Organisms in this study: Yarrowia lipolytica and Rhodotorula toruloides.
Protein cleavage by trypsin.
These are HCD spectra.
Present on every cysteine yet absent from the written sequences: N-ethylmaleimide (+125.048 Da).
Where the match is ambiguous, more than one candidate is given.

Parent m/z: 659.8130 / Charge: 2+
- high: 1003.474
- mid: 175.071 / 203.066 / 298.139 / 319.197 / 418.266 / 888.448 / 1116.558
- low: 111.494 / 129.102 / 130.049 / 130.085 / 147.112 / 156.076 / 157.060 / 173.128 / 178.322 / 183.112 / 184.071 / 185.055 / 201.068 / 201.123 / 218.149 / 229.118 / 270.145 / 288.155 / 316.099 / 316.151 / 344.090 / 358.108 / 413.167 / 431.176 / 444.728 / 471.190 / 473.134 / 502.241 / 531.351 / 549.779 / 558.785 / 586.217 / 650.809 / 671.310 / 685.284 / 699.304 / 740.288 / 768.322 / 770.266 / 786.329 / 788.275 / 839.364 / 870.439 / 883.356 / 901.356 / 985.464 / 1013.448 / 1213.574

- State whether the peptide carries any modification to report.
  Negative.

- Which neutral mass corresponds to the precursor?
  Result 1317.611 Da; calc: (m/z − 1.00728) × 2.

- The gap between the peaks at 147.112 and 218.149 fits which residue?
  With a residue mass of 71.037, alanine (A) matches the gap of 71.037.

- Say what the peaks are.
  147.112,y_1 +K
218.149,y_2 +A
319.197,y_3 +T
418.266,y_4 +V
531.351,y_5 +I
888.448,y_7 +CE
444.728,y_7++
1003.474,y_8 +D
502.241,y_8++
1116.558,y_9 +L
558.785,y_9++
203.066,b_2 +DS
316.151,b_3 +L
431.176,b_4 +D
788.275,b_6 +CE
901.356,b_7 +I
129.102,y_1-H2O
130.085,y_1-NH3
201.123,y_2-NH3
870.439,y_7-H2O
985.464,y_8-H2O
549.779,y_9-H2O++
185.055,b_2-H2O
298.139,b_3-H2O
413.167,b_4-H2O
770.266,b_6-H2O
883.356,b_7-H2O
175.071,a_2
288.155,a_3
650.809,p-H2O++
229.118,int LD
344.090,int DC
358.108,int CE
471.190,int CEI
473.134,int DCE
586.217,int LDCE

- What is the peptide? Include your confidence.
  DSLDCEIVTAK - very strong, 99%

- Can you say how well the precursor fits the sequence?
  That is an error of -0.6 ppm, since the calculated m/z is 659.8134.

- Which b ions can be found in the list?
  b2, b3, b4, b6 and b7.

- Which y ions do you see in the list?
  y1, y2, y3, y4, y5, y7, y8 and y9.

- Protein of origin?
  Adenylyl cyclase-associated protein (RHTO0S_07e06920g, A0A061AZH9, Rhodotorula toruloides), residues 470 to 480 (other genes whose proteins hold it: 3).